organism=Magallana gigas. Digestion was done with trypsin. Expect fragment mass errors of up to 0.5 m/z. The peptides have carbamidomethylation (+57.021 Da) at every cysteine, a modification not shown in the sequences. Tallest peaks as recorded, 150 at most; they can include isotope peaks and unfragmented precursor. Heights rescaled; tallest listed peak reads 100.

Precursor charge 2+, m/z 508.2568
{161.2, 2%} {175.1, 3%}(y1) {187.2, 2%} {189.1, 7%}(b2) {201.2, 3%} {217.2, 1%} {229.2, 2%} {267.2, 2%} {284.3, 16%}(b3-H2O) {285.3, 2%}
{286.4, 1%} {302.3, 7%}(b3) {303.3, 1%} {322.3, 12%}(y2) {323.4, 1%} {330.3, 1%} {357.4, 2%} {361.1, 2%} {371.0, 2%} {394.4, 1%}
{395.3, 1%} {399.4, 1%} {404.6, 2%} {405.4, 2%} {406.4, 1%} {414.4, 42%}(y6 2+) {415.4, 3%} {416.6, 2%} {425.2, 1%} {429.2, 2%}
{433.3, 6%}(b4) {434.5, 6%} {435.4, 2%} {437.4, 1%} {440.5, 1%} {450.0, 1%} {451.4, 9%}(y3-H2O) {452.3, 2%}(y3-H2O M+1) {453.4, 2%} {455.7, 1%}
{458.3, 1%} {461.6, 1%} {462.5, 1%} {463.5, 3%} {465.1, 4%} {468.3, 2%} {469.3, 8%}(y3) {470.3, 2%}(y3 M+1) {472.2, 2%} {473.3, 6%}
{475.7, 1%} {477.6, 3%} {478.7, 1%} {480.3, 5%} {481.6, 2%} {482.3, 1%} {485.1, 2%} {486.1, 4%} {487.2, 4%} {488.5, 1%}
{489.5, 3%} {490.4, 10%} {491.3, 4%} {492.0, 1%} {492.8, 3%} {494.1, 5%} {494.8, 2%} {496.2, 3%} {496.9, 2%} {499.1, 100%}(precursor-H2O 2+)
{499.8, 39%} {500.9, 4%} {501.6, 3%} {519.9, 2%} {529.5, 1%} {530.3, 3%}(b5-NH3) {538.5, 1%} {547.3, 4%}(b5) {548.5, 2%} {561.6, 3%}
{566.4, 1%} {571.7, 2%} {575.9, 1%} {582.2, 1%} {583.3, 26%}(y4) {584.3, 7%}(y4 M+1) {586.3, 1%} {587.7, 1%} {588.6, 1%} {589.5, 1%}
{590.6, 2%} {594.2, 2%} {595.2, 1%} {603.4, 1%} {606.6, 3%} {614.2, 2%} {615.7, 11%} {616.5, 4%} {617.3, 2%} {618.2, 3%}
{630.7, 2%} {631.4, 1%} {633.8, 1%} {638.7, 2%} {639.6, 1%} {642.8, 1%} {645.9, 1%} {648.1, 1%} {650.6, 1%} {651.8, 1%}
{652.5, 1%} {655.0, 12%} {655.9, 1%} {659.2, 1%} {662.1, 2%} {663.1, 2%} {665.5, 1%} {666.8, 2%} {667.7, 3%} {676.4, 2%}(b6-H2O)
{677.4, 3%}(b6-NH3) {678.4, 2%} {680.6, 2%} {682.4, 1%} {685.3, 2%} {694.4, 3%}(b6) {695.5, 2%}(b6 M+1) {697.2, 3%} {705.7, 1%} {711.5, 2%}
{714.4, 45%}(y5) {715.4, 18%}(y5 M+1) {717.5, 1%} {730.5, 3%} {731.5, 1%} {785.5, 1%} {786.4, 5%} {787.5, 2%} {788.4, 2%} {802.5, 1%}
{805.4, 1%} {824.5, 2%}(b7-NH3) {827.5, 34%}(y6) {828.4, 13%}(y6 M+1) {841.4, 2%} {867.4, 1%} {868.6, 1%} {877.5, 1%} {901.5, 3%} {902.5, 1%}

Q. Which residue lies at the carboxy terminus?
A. R (arginine).

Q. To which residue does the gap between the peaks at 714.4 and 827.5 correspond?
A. Delta = 113.1; match: leucine or isoleucine (L/I) (residue mass 113.1).

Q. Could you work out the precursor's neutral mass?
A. First m/z − 1.00728, then × 2: 1014.499 Da.

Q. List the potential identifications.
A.
1) STIMNFFR (99%)

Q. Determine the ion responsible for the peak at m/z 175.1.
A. m/z 175.1 = y1; the last residue (R), charge 1+.

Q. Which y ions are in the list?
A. y1, y2, y3, y4, y5 and y6.

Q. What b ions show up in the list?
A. b2, b3, b4, b5 and b6.